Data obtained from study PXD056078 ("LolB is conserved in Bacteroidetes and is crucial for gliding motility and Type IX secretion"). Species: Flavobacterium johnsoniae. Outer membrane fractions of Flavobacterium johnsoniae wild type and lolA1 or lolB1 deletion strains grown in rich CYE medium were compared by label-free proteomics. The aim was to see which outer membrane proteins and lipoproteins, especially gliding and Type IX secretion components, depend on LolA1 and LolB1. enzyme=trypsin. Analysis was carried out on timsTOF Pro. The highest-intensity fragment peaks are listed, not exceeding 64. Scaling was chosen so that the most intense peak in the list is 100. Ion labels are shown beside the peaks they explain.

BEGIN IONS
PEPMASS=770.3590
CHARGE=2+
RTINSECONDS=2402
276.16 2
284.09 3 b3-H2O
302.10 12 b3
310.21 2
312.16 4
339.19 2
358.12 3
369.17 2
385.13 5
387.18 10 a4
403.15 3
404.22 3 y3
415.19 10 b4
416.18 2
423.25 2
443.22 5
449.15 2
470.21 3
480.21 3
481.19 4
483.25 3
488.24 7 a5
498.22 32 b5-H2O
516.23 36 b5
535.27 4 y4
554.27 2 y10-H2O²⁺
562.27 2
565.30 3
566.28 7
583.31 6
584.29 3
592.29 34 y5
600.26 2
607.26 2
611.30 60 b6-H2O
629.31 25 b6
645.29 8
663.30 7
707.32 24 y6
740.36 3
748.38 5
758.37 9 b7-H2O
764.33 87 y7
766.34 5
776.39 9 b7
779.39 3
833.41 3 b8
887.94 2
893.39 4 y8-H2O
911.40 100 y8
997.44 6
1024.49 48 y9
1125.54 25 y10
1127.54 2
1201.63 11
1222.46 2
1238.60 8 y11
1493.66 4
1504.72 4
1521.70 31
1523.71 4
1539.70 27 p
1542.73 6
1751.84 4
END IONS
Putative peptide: GEDLTIFGDGMQTR - 99%
Modifications: none
Formula: C64H102N18O24S
Calculated monoisotopic mass: 1538.7035 Da
Error: -0.0 ppm
Matched intensity: 76%
Bond coverage: 9 of 13
Source protein: UDP-glucuronate decarboxylase (SAMN05444388_101909, A0A1M5HL88)